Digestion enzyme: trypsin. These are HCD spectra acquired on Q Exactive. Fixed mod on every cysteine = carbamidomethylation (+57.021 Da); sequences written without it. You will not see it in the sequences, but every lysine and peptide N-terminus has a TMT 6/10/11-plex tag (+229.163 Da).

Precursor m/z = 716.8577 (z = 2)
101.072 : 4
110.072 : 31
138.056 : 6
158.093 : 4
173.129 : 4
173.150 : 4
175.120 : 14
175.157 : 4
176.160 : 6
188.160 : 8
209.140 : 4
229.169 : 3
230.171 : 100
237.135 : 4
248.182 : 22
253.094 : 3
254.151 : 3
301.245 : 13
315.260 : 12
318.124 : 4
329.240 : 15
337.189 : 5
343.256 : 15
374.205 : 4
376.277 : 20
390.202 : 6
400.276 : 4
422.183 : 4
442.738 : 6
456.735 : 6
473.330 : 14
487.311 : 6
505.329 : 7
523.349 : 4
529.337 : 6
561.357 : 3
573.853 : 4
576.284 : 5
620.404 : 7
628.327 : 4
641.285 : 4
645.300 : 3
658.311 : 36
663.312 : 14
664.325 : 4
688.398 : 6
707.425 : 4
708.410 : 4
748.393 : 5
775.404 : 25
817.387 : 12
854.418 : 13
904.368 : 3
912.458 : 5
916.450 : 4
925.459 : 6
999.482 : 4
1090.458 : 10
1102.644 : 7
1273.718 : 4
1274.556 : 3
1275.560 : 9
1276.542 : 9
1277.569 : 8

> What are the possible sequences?
IWMDHVSCR, probability 0.99

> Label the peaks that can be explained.
  230.17 whole tag
  658.31 y5
  110.07 Imm-H
  775.40 b4
  343.26 b1
  175.12 y1
  315.26 a1
  1090.46 y8
  456.74 b5++
  529.34 b2
  912.46 b5
  641.29 y5-NH3
  318.12 y2-NH3
  422.18 y3
  158.09 y1-NH3

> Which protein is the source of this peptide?
Scavenger receptor cysteine-rich type 1 protein M130 (CD163, Q86VB7), residues 113 to 121.

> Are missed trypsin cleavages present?
None present.

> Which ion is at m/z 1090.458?
The peak at m/z 1090.458 is assigned to y8, which represents the last 8 residues (WMDHVSCR), charge 1+.